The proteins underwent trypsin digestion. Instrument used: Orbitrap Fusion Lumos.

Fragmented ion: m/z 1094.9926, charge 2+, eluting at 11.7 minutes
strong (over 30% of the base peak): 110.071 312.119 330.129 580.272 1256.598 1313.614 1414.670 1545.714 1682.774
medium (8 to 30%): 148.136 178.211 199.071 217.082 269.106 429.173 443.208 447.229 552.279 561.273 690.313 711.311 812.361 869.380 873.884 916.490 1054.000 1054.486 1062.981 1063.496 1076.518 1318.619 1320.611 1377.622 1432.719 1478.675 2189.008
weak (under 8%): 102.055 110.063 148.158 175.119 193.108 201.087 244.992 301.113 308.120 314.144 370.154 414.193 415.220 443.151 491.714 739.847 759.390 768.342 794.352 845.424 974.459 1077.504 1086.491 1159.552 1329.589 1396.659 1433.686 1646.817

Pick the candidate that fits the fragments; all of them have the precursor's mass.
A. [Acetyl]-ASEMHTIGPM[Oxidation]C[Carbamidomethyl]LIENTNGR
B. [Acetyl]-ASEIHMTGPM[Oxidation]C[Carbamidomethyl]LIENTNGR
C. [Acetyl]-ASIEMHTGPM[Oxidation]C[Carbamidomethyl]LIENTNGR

Option B. Matching b and y ions: 12 for A, 18 for B and 16 for C.

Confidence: 0.99
Fragment ions: 175.119 is y1; 447.229 is y4; 561.273 is y5; 690.313 is y6; 916.490 is y8; 1076.518 is y9; 1320.611 is y11; 1377.622 is y12; 1478.675 is y13; 739.847 is y13(2+); 873.884 is y15(2+); 201.087 is b2; 330.129 is b3; 443.208 is b4; 580.272 is b5; 711.311 is b6; 812.361 is b7; 869.380 is b8; 1159.552 is y10-CH4SO; 1256.598 is y11-CH4SO; 1414.670 is y13-CH4SO; 1545.714 is y14-CH4SO; 1682.774 is y15-CH4SO; 312.119 is b3-H2O; 794.352 is b7-H2O; 415.220 is a4; 552.279 is a5; 1086.491 is p-NH3(2+); 199.071 is internal-SE-H2O; 217.082 is internal-SE; 269.106 is internal-HM; 370.154 is internal-HMT; 102.055 is E immonium; 110.071 is H immonium